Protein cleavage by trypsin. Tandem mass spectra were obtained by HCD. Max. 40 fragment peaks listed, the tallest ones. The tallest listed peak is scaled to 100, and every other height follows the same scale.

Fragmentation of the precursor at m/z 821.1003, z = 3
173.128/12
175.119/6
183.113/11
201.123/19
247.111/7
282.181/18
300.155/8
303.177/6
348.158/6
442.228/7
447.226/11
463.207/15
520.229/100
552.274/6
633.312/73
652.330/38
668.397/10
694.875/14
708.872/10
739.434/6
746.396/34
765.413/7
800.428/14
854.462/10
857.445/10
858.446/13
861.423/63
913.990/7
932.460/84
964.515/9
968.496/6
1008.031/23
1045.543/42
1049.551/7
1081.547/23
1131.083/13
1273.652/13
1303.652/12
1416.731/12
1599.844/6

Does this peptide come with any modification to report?
Yes, it is modified: oxidation on M4 and carbamidomethylation on C20.

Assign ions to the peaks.
* 175.119 = y(1)
* 303.177 = y(2)
* 463.207 = y(3)
* 520.229 = y(4)
* 633.312 = y(5)
* 746.396 = y(6)
* 861.423 = y(7)
* 932.460 = y(8)
* 1045.543 = y(9)
* 1273.652 = y(11)
* 1599.844 = y(14)
* 800.428 = y(14)²⁺
* 857.445 = y(15)²⁺
* 913.990 = y(16)²⁺
* 964.515 = y(17)²⁺
* 1008.031 = y(18)²⁺
* 1081.547 = y(19)²⁺
* 1131.083 = y(20)²⁺
* 201.123 = b(2)
* 447.226 = b(4)
* 1303.652 = b(12)
* 652.330 = b(12)²⁺
* 1416.731 = b(13)
* 708.872 = b(13)²⁺
* 765.413 = b(14)²⁺
* 858.446 = b(16)²⁺
* 1049.551 = y(19)-CH4SO²⁺
* 183.113 = b(2)-H2O
* 282.181 = b(3)-H2O
* 173.128 = a(2)
* 247.111 = internal VM[Oxidation]
* 300.155 = internal LAD
* 348.158 = internal TVM[Oxidation]
* 442.228 = internal PTKD
* 668.397 = internal PTKDLL

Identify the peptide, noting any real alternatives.
VTVM[Oxidation]STINPTKDLLADLIGC[Carbamidomethyl]QR
Posterior probability: 99%
Next best: none in contention

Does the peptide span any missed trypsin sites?
1 missed, following K11.